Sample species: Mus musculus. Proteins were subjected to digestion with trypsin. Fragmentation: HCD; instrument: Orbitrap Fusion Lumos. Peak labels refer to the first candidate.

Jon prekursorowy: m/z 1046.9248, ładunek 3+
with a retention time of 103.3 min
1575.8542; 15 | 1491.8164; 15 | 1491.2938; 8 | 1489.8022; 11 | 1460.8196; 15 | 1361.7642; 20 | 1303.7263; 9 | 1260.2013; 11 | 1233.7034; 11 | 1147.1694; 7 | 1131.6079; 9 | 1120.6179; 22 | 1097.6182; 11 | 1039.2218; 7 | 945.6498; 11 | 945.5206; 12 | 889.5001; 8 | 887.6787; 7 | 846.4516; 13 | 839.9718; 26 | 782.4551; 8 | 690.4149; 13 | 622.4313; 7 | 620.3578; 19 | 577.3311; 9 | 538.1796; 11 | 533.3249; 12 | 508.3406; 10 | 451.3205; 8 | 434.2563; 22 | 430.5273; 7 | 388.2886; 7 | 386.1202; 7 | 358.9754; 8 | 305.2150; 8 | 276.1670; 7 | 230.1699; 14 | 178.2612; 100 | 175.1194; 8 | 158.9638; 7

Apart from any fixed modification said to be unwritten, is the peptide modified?
Yes. Present: a TMTpro tag on the N-terminus and a TMTpro tag on K8.

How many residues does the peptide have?
22 residues long.

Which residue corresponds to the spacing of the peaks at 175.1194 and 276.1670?
Gap: 101.0476 | Match: threonine (T) | Residue mass: 101.0477

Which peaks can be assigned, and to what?
175.1194 -> y1 +R; 276.1670 -> y2 +T; 577.3311 -> y5 +SIT; 690.4149 -> y6 +L; 1120.6179 -> y10; 1233.7034 -> y11 +L; 1361.7642 -> y12 +Q; 1460.8196 -> y13 +V; 1575.8542 -> y14 +D; 1097.6182 -> y16++ +WK[TMTpro]; 1147.1694 -> y17++ +V; 1260.2013 -> y19++ +PE; 1303.7263 -> y20++ +S; 434.2563 -> b1 +[TMTpro]-E; 533.3249 -> b2 +V; 620.3578 -> b3 +S; 846.4516 -> b5 +PE; 945.5206 -> b6 +V; 1131.6079 -> b7 +W; 782.4551 -> b8++ +K[TMTpro]; 839.9718 -> b9++ +D; 889.5001 -> b10++ +V; 305.2150 -> whole tag

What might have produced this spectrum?
#1 [TMTpro]-EVSPEVWK[TMTpro]DVQLSTIELSITTR: 0.99

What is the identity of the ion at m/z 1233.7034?
m/z 1233.7034 is assigned as y11, that is, the last 11 residues (LSTIELSITTR), charge 1+.

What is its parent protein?
Acylglycerol kinase, mitochondrial (Agk, Q9ESW4), residues 296 to 317.

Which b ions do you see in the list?
b1, b2, b3, b5, b6, b7, b8, b9 and b10.

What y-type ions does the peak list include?
y1, y2, y5, y6, y10, y11, y12, y13, y14, y16, y17, y19 and y20.